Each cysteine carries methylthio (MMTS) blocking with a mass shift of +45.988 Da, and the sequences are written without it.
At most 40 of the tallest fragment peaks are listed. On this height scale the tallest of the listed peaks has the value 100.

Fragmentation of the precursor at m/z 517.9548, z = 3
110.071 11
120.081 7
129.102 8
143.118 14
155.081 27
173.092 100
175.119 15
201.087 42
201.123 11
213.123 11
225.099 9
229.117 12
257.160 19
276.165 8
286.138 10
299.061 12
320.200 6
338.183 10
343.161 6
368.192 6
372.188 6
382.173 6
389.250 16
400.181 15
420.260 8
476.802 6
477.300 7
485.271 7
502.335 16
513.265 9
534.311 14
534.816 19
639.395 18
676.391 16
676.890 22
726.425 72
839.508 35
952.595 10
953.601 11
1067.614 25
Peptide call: AEGGGIDLISHIITR (confidence 0.99)
Modified residues: none | Precursor mass error: +0.6 ppm | Explained intensity: 76% | Neutral mass: 1550.843 Da | Order not shown by the fragments: A1-E2, G3-I6
Peak identities:
110.071 11 immonium H
120.081 7 none
129.102 8 none
143.118 14 none
155.081 27 none
173.092 100 a2
175.119 15 y1
201.087 42 b2
201.123 11 IS internal
213.123 11 none
225.099 9 SH internal
229.117 12 ID internal
257.160 19 none
276.165 8 y2
286.138 10 GID internal
299.061 12 none
320.200 6 y5++
338.183 10 ISH internal
343.161 6 GGID internal
368.192 6 none
372.188 6 none
382.173 6 none
389.250 16 y3
400.181 15 none
420.260 8 y7++
476.802 6 y8++
477.300 7 y8++ 13C
485.271 7 none
502.335 16 y4
513.265 9 none
534.311 14 y9++
534.816 19 none
639.395 18 y5
676.391 16 y13++
676.890 22 y13++ 13C
726.425 72 y6
839.508 35 y7
952.595 10 y8
953.601 11 y8 13C
1067.614 25 y9

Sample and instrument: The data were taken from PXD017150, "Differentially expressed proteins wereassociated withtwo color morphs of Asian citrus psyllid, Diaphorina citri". Species: Diaphorina citri. Cleavage enzyme: trypsin. Instrument | Q Exactive.